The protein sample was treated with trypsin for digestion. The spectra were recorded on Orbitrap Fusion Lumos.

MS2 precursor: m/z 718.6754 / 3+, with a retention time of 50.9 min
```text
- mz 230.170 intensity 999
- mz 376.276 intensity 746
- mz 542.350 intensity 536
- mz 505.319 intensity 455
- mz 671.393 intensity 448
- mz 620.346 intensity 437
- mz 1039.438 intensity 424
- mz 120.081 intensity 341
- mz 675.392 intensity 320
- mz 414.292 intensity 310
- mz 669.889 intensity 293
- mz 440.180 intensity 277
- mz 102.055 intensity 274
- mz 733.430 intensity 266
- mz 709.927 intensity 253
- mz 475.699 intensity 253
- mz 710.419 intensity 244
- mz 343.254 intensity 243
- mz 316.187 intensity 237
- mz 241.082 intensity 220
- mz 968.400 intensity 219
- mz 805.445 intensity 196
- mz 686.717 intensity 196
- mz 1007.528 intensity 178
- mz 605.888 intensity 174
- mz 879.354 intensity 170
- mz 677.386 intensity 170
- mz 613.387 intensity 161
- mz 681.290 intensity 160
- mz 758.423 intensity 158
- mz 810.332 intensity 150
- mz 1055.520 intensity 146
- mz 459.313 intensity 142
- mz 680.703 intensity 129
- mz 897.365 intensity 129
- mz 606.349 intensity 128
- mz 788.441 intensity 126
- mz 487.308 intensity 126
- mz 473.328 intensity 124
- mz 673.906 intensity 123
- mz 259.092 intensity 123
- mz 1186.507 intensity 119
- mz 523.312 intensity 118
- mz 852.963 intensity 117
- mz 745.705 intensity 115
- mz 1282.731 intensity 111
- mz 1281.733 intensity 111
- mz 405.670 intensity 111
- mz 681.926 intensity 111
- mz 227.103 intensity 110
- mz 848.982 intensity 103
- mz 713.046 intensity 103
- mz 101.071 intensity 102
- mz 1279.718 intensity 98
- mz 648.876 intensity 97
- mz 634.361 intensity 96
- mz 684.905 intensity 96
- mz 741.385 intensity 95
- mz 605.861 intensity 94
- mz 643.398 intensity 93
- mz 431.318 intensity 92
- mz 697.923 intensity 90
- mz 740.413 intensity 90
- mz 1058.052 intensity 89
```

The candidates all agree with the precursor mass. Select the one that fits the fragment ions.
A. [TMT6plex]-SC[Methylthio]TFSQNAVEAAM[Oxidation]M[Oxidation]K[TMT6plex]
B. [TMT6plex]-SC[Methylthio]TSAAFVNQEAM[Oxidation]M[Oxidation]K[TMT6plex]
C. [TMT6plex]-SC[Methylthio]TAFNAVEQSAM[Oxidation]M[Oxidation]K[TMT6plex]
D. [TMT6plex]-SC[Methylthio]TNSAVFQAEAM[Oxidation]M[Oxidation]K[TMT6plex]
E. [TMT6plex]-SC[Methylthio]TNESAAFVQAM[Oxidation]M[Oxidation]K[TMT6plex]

(E)

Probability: 0.99
Labelled peaks: 101.071 imm(Q), 102.055 imm(E), 120.081 imm(F), 230.170 intact tag, 376.276 y1, 459.313 y2-CH4SO, 523.312 y2, 606.349 y3-CH4SO, 677.386 y4-CH4SO, 681.290 b4, 741.385 y4, 805.445 y5-CH4SO, 810.332 b5, 879.354 b6-H2O, 897.365 b6, 968.400 b7, 1039.438 b8, 1186.507 b9